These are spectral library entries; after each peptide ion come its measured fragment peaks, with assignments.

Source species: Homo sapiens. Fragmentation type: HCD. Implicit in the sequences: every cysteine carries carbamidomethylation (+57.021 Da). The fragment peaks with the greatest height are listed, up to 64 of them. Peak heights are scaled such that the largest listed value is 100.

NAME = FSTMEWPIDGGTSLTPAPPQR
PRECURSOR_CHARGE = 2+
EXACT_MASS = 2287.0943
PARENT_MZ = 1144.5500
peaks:
159.092=8 immonium W
175.119=7 y1
199.180=2
201.124=4 int SL
204.087=2
206.467=22
226.118=2 int PQ
233.096=2 int TM
244.166=2
261.090=5 int ME
302.641=2
318.144=6 b3-H2O
326.173=2 int PID
331.199=2
362.141=2 int TME
447.173=5 int MEW
449.174=4
480.257=4 y4-NH3
487.199=2
497.285=23 y4
498.215=5
530.204=5
551.211=2
560.216=2
596.239=5 b5
611.295=2
628.325=5
635.254=2
665.373=26 y6
724.386=2
753.892=2 y15++
760.376=9
766.426=11 y7
782.319=6 b6
824.425=4
846.933=4 y16++
847.446=4
883.421=2
933.444=2
966.526=6 y9
1067.595=3 y10
1124.593=6 y11
1126.579=5
1181.625=22 y12
1231.609=2
1270.563=2
1296.653=15 y13
1302.640=4
1303.626=2
1369.644=4
1409.724=6 y14
1410.698=4
1475.655=6
1476.718=7
1488.765=6 y15-H2O
1506.793=100 y15
1508.768=4
1521.739=2
1547.744=5
1589.740=2
1663.793=2
1692.873=13 y16
1821.893=6 y17
1822.899=9 y17 isotope
END
Conf.: 99%

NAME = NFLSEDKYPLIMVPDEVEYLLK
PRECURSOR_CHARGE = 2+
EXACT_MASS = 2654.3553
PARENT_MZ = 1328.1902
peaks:
120.082=5 immonium F
129.104=18 y1-H2O
136.077=3 immonium Y
147.114=6 y1
211.146=5 int PL
213.088=6 int PD
226.120=5
234.125=22 a2
244.131=4 int DK
260.198=16 y2
262.119=23 b2
324.230=6 int PLI
332.107=3
342.130=13 int PDE
357.195=4 b3-H2O
373.284=10 y3
375.205=29 b3
441.201=15 int VPDE
444.222=4 b4-H2O
445.196=12 int LSED
460.204=11 int SEDK
462.235=11 b4
519.296=3
536.349=22 y4
552.232=4
554.342=11 int PLIMV
570.246=23 int PDEVE
573.280=12 b5-H2O
623.270=4
665.391=12 y5
689.290=4 b6-NH3
706.312=16 b6
733.307=7 int PDEVEY
764.464=4 y6
834.408=22 b7
846.397=13
893.499=12 y7
959.476=4
969.474=17 a8
979.447=22 b8-H2O
997.467=100 b8
1023.386=4
1076.512=5 b9-H2O
1094.542=4 b9
1105.581=79 y9
1177.593=4
1204.657=15 y10
1207.617=10 b10
1286.624=4
1320.684=14 b11
1335.707=21 y11
1336.700=24 y11 isotope
1448.794=5 y12
1449.758=9
1451.762=5 b12
1452.724=5
1550.798=27 b13
1551.784=29
1552.812=15
1658.922=82 y14
1661.909=6
1821.962=17 y15
1822.991=17
2709.657=5
END
Conf.: 99%